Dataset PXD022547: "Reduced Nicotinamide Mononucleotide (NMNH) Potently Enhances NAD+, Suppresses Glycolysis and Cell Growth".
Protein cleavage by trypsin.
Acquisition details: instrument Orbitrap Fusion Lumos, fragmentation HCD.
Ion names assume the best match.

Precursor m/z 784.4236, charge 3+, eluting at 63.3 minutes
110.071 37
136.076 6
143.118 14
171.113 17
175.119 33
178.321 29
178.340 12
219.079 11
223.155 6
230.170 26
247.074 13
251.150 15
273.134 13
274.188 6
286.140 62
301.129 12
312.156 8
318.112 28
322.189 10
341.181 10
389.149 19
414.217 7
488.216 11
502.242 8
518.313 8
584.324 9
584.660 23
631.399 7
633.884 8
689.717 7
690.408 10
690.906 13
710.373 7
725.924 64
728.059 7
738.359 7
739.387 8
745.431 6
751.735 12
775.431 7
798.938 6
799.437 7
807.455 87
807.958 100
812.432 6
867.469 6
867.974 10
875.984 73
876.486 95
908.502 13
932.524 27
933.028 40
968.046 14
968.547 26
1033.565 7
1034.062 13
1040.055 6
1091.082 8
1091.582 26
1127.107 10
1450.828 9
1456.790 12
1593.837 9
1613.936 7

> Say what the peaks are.
imm. H at 110.071, imm. Y at 136.076, a2 at 143.118, b2 at 171.113, y1 at 175.119, int. DM-CO at 219.079, tag ion at 230.170, int. DM at 247.074, y4-NH3^2 at 251.150, int. HY-CO at 273.134, y2 at 274.188, b3 at 286.140, int. HY at 301.129, int. ADM at 318.112, int. ALH at 322.189, int. ADMA at 389.149, int. LHY at 414.217, b5 at 488.216, y4 at 518.313, y5 at 631.399, y9^2 at 690.408, y9^2 13C at 690.906, y10^2 at 725.924, b7 at 738.359, y6 at 745.431, y11-NH3^2 at 798.938, y11-NH3^2 13C at 799.437, y11^2 at 807.455, y11^2 13C at 807.958, y12-NH3^2 at 867.469, y12-NH3^2 13C at 867.974, y12^2 at 875.984, y12^2 13C at 876.486, y7 at 908.502, y13^2 at 932.524, y13^2 13C at 933.028, y14^2 at 968.046, y14^2 13C at 968.547, y15^2 at 1033.565, y15^2 13C at 1034.062, y16^2 at 1091.082, y10 at 1450.828

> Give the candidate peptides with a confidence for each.
VADMALHYANK[TMT6plex]YNIMLVR, probability 0.99

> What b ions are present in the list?
b2, b3, b5 and b7.

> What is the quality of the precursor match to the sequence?
m/z calculated: 784.4237. Resulting error: -0.1 ppm.

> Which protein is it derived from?
T-complex protein 1 subunit theta (CCT8, P50990), residues 297 to 314.